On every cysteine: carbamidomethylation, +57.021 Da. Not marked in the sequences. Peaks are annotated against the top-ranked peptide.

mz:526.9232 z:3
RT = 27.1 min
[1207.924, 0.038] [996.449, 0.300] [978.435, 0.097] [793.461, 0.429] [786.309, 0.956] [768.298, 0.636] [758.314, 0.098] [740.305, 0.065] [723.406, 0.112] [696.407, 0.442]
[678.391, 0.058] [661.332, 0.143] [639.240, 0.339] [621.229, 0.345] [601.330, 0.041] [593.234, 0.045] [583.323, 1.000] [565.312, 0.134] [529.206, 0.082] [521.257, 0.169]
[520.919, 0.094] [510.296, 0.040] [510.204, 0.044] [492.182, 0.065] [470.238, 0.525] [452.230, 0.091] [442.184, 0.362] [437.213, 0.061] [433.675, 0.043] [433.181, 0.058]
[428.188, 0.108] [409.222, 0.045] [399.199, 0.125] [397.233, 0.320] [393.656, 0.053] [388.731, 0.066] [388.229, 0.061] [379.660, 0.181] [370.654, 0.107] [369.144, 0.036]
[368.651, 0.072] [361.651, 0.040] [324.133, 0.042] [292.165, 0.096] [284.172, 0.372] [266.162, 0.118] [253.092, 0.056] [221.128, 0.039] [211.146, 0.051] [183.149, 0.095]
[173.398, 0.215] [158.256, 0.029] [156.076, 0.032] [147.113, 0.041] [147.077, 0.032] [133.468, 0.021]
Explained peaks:
147.11	y1 +K
284.17	y2 +H
399.20	y3 +D
470.24	y4 +A
583.32	y5 +I
292.17	y5^2+
696.41	y6 +L
793.46	y7 +P
397.23	y7^2+
661.33	y11^2+
639.24	b5
786.31	b6 +F
393.66	b6^2+
442.18	b7^2+ +P
996.45	b8 +L
266.16	y2-H2O
452.23	y4-H2O
565.31	y5-H2O
678.39	y6-H2O
388.23	y7-H2O^2+
492.18	b4-H2O
621.23	b5-H2O
768.30	b6-H2O
433.18	b7-H2O^2+
433.68	b7-NH3^2+
978.44	b8-H2O
758.31	a6
520.92	p-H2O^3+
183.15	internal PL-CO
211.15	internal PL
253.09	internal HD
324.13	internal ADH
437.21	internal IADH
510.30	internal PLIAD
529.21	internal HDEF
521.26	p-H2O^3+ isotope
Possible identities:
1) EQHDEFPLIADHK (prob. 99%)
PTMs: none; Elemental formula: C70H103N19O23; Calculated monoisotopic mass: 1577.7474 Da; Precursor error: +0.2 ppm; Explained intensity: 85%; Bonds covered: 9 of 12; From protein: Acetophenone carboxylase delta subunit (apc4, A0A0D8FXP2); Location: 51-63; Species: Ferrimicrobium acidiphilum; Precursor neutral mass: 1577.748 Da; Order not shown by the fragments: E1-Q2, H3-E5

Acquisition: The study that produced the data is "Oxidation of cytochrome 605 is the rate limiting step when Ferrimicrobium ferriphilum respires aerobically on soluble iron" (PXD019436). Sample species: Ferrimicrobium acidiphilum DSM 19497. Experimental condition: run type: fraction series; strain: DSM 19497; material: cells; fraction: basic reverse phase fraction 05. Digestion of the proteins employed trypsin. The peptide ions were fragmented by HCD; the mass spectrometer was Orbitrap Fusion.